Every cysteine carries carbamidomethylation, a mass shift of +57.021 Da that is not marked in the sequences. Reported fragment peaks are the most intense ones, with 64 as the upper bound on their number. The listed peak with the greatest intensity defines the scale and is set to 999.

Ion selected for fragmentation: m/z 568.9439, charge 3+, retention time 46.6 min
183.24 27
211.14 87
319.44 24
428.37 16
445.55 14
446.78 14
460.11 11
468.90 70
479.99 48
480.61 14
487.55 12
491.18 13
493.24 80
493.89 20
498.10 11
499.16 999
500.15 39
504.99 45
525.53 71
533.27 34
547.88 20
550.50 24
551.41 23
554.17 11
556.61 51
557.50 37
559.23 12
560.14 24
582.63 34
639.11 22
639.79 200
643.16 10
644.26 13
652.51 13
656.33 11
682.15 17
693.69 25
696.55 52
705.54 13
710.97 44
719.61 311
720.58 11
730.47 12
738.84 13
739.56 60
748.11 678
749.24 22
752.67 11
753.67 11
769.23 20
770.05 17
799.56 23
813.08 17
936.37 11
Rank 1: DLLNADGNPVDYVGSR
Match confidence: probable, 90%
Competing matches: none close
Modified residues: none; Chemical formula: C72H113N21O27; Monoisotopic mass: 1703.8115 Da; Precursor mass error: -0.9 ppm; Intensity explained: 2%; Cleavages seen: 0 of 15; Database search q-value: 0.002; Order taken from the database: D1-R16
Matched peaks:
211.14 → b2-H2O

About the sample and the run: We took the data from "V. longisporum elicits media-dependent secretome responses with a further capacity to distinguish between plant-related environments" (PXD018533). The analysed material came from Verticillium longisporum. Sample conditions: strain: Vl43; material: culture supernatant (exoproteome); medium: simulated xylem medium; time: 4 days in test medium after 4 days pre-culture. The protein sample was treated with trypsin for digestion. Instrument: LTQ Orbitrap Velos (fragmentation by CID). Fragment tolerance: 0.5 m/z.